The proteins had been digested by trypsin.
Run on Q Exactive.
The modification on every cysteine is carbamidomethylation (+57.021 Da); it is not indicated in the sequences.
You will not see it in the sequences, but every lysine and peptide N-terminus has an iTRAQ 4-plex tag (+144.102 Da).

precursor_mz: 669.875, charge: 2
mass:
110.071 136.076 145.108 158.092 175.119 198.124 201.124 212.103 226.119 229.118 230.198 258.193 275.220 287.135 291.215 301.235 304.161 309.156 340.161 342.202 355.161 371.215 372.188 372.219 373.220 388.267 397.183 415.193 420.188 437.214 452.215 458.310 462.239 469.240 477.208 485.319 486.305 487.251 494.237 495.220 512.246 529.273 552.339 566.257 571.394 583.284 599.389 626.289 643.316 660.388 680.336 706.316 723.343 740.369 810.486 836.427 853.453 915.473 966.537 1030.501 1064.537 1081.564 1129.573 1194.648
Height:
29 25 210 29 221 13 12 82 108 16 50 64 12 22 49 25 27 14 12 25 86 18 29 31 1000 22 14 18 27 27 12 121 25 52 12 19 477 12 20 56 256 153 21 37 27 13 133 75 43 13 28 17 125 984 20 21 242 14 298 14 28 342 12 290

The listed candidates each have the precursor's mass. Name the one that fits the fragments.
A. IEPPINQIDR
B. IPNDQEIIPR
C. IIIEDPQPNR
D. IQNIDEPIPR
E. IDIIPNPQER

E

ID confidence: 99%
Ions assigned:
| m/z | ion |
|---|---|
| 145.108 | whole tag |
| 158.092 | y1-NH3 |
| 175.119 | y1 |
| 198.124 | internal-PQ-CO |
| 201.124 | internal-DI-CO |
| 212.103 | internal-PN |
| 226.119 | internal-PQ |
| 229.118 | internal-DI |
| 230.198 | a1 |
| 258.193 | b1 |
| 287.135 | y2-NH3 |
| 304.161 | y2 |
| 309.156 | internal-PNP |
| 340.161 | internal-NPQ |
| 342.202 | internal-DII |
| 355.161 | internal-PQE |
| 373.220 | b2 |
| 415.193 | y3-NH3 |
| 437.214 | internal-PNPQ |
| 458.310 | a3 |
| 486.305 | b3 |
| 512.246 | y4-NH3 |
| 529.273 | y4 |
| 566.257 | internal-PNPQE |
| 571.394 | a4 |
| 599.389 | b4 |
| 626.289 | y5-NH3 |
| 643.316 | y5 |
| 723.343 | y6-NH3 |
| 740.369 | y6 |
| 810.486 | b6 |
| 836.427 | y7-NH3 |
| 853.453 | y7 |
| 966.537 | y8 |
| 1064.537 | y9-NH3 |
| 1081.564 | y9 |